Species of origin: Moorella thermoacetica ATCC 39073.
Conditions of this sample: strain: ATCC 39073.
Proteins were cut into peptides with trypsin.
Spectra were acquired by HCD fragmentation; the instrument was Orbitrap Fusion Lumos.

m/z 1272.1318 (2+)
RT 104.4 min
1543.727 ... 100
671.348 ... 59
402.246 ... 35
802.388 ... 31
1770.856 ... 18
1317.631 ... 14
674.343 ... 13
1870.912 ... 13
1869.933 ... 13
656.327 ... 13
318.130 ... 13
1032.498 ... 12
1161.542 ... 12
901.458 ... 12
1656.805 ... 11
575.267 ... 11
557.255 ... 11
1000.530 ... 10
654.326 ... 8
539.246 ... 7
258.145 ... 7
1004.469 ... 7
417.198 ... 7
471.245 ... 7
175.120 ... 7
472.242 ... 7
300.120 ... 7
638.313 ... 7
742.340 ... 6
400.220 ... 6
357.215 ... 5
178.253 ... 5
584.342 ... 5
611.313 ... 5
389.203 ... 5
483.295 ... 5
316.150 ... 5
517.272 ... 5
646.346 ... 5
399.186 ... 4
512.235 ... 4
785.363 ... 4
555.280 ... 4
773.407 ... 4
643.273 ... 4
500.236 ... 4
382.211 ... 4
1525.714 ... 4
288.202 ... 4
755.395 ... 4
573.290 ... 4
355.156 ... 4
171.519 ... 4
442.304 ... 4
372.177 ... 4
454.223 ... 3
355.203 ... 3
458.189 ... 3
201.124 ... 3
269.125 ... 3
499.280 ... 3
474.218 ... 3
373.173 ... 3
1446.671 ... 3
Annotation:
175.120 y1
288.202 y2
402.246 y3
517.272 y4
671.348 y6
802.388 y7
901.458 y8
1032.498 y9
1161.542 y10
1317.631 y12
1446.671 y13
1543.727 y14
1656.805 y15
1770.856 y16
1869.933 y17
318.130 b3
417.198 b4
575.267 b6
674.343 b7
773.407 b8
1000.530 b10
654.326 y6-NH3
785.363 y7-NH3
1525.714 y14-H2O
300.120 b3-H2O
399.186 b4-H2O
500.236 b5-H2O
557.255 b6-H2O
656.327 b7-H2O
755.395 b8-H2O
389.203 a4
646.346 a7
201.124 int VT
258.145 int VTG
316.150 int TDV
357.215 int VTGV
373.173 int DVTG
512.235 int PEGVE
643.273 int PEGVEM
Rank 1: TTDVTGVVNLPEGVEMVMPGDNIR
Certainty: confident
Formula: C107H179N29O38S2
Matched intensity: 80%
Bond coverage: 18 of 23
Neutral mass: 2542.249 Da